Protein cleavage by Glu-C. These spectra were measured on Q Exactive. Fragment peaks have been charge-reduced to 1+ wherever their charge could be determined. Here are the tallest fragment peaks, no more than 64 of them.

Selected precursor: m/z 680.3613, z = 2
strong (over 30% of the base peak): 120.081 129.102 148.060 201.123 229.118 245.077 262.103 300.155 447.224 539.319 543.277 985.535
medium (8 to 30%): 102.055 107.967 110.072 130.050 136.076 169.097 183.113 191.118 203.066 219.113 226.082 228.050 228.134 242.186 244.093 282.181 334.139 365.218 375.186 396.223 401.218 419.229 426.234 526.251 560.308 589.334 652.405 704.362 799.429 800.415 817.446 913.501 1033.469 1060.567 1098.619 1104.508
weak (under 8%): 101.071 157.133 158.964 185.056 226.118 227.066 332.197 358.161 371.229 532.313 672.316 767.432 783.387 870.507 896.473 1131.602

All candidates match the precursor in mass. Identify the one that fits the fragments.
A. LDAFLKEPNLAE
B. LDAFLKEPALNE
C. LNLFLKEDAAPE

Best fit: B
Ion matches (b and y): 12 for A, 16 for B and 2 for C.

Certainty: confident, 99%
Fragment ions: 148.060 is y1, 262.103 is y2, 375.186 is y3, 543.277 is y5, 672.316 is y6, 800.415 is y7, 913.501 is y8, 1060.567 is y9, 1131.602 is y10, 229.118 is b2, 300.155 is b3, 447.224 is b4, 560.308 is b5, 817.446 is b7, 985.535 is b9, 1098.619 is b10, 130.050 is y1-H2O, 244.093 is y2-H2O, 245.077 is y2-NH3, 358.161 is y3-NH3, 526.251 is y5-NH3, 783.387 is y7-NH3, 799.429 is b7-H2O, 201.123 is a2, 419.229 is a4, 532.313 is a5, 169.097 is int. PA, 191.118 is int. AF-CO, 219.113 is int. AF, 228.134 is int. LN, 242.186 is int. LK, 282.181 is int. PAL, 332.197 is int. AFL, 334.139 is int. DAF, 371.229 is int. LKE, 396.223 is int. PALN, 426.234 is int. KEPA, 102.055 is imm. E, 120.081 is imm. F